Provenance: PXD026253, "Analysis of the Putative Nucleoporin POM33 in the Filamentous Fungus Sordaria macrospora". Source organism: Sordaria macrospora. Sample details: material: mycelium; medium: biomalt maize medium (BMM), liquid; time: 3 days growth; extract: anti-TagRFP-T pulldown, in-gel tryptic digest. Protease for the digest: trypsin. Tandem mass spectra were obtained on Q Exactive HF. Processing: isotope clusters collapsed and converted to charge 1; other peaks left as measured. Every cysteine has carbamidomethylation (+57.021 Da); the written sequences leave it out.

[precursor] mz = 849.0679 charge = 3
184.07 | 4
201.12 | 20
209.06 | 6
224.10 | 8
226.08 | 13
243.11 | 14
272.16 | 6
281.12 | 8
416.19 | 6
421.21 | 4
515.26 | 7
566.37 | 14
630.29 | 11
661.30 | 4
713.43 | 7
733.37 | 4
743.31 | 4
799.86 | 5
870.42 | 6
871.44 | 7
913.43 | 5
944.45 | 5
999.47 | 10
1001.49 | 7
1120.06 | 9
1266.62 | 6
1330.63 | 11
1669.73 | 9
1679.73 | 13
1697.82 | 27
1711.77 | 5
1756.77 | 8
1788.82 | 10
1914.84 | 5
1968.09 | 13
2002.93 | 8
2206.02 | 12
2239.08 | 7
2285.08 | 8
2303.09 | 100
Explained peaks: 226.08 -> b2-NH3; 243.11 -> b2; 416.19 -> int. PGFN; 515.26 -> int. PGFNV; 630.29 -> y10^2; 733.37 -> y6; 870.42 -> y7; 944.45 -> y16^2; 999.47 -> y8; 1001.49 -> y17^2; 1266.62 -> y11-CH4SO; 1330.63 -> y11; 1788.82 -> y15; 2206.02 -> y19; 2239.08 -> y20-CH4SO; 2285.08 -> y20-H2O; 2303.09 -> y20
Rank 1: NQPGFNVDETLAM(+15.99)IEHTNELEK (90%)
PTMs: oxidation on M13 | Elemental formula: C108H169N29O40S | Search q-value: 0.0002 | Source protein: Major facilitator superfamily (MFS) profile domain-containing protein (SMACR_03079, A0A8S8ZU08) | Residues: 276-297 | Precursor neutral mass: 2544.182 Da